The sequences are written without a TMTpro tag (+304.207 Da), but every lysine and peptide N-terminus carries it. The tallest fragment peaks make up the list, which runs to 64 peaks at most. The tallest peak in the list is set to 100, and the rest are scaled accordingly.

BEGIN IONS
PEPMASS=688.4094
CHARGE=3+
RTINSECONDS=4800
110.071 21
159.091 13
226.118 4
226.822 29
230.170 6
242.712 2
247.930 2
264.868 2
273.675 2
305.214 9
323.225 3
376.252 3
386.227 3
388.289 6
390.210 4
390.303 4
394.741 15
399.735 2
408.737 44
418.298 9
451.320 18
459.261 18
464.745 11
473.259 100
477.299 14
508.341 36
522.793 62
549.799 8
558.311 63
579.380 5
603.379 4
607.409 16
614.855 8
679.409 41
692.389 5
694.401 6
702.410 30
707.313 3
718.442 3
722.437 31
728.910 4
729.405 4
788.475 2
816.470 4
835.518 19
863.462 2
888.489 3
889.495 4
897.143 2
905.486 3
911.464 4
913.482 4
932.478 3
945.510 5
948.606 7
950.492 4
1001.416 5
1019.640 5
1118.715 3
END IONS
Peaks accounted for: [(451.320, "y1"), (508.341, "y2"), (607.409, "y3"), (722.437, "y4"), (835.518, "y5"), (948.606, "y6"), (1019.640, "y7"), (1118.715, "y8"), (418.298, "b1"), (679.409, "b3"), (816.470, "b4"), (408.737, "b4²⁺"), (945.510, "b5"), (473.259, "b5²⁺"), (522.793, "b6²⁺"), (558.311, "b7²⁺"), (614.855, "b8²⁺"), (728.910, "b10²⁺"), (399.735, "b4-H2O²⁺"), (464.745, "b5-NH3²⁺"), (549.799, "b7-NH3²⁺"), (390.303, "a1"), (788.475, "a4"), (110.071, "imm. H"), (305.214, "cleaved tag"), (729.405, "b10²⁺+i")]
Top hit: IFNHEVALIDVGK, probability 99%
Modifications: only the fixed ones
Monoisotopic mass: 2062.2072 Da
Error: -0.4 ppm
Precursor neutral mass: 2062.206 Da
Order not fixed by the main ion series: F2-N3

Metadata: The proteins had been digested by trypsin. Mass spectrometer: Orbitrap Fusion Lumos.